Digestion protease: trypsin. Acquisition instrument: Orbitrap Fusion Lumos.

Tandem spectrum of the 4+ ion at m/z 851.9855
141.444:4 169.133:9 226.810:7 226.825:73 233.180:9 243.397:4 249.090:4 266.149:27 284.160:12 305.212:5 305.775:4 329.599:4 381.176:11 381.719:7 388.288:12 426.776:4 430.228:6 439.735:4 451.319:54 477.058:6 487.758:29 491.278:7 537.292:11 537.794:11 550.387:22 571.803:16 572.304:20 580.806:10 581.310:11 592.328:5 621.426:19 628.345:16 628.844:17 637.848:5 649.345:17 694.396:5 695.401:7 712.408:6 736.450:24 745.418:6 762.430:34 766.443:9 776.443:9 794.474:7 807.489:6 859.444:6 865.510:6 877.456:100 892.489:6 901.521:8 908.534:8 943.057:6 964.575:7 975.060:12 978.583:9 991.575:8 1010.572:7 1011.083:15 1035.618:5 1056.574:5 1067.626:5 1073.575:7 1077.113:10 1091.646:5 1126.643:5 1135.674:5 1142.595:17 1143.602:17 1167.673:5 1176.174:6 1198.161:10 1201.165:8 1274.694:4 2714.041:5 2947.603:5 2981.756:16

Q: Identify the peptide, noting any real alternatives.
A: [TMTpro]-DATGIDPVSLIAFDK[TMTpro]VVM[Oxidation]TADAVK[TMTpro] [firm]

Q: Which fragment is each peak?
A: 266.149 internal-PVS-H2O | 284.160 internal-PVS | 305.212 whole tag | 451.319 y1 | 491.278 b2 | 550.387 y2 | 592.328 b3 | 621.426 y3 | 649.345 b4 | 695.401 internal-FDK[TMTpro] | 736.450 y4 | 762.430 b5 | 766.443 internal-AFDK[TMTpro] | 794.474 internal-FDK[TMTpro]V | 807.489 y5 | 859.444 b6-H2O | 877.456 b6 | 908.534 y6 | 991.575 y7-CH4SO | 1073.575 b8 | 1142.595 b9-H2O | 1143.602 b9-H2O 13C

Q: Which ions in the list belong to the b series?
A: b2, b3, b4, b5, b6 and b8.

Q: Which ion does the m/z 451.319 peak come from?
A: At m/z 451.319 the ion is y1, which denotes the last residue (K), charge 1+.

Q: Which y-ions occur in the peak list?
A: y1, y2, y3, y4, y5 and y6.

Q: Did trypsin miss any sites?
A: Number missed: 1, directly after K15.